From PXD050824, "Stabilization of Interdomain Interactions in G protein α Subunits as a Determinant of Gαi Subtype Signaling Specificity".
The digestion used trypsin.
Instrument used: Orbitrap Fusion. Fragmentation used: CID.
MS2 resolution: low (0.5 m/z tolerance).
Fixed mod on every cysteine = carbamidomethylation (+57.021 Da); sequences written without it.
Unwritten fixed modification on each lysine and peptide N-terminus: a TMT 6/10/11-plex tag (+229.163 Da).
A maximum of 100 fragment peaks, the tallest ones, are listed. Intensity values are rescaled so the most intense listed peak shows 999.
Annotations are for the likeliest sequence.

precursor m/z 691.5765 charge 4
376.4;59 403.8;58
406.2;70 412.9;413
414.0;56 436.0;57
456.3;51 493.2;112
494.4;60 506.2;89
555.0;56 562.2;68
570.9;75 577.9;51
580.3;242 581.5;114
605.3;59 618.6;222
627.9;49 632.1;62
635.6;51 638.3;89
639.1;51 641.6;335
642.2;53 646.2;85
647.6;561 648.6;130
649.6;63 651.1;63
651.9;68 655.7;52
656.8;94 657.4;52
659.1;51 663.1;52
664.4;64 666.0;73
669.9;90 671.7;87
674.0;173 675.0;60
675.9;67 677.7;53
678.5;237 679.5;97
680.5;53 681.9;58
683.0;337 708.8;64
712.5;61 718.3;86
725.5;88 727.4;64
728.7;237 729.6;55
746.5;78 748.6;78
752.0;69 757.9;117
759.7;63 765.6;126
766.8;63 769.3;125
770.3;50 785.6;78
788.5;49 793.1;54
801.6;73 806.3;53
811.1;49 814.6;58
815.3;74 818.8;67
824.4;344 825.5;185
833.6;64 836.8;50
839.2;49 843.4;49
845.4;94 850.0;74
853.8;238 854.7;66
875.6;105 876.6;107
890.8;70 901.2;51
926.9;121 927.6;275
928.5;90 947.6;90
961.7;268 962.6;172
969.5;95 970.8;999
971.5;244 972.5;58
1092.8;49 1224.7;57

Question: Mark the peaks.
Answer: [(406.2, "y4"), (412.9, "y8++"), (493.2, "y5"), (580.3, "y6"), (581.5, "y6 isotope"), (664.4, "b4"), (727.4, "y7"), (824.4, "y8"), (825.5, "y8 isotope"), (853.8, "b13++"), (926.9, "b14++ or y17++"), (970.8, "b15++")]

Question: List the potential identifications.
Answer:
1. AM(ox)TDTFTLQAHDQFSPFSSSSGR [0.99]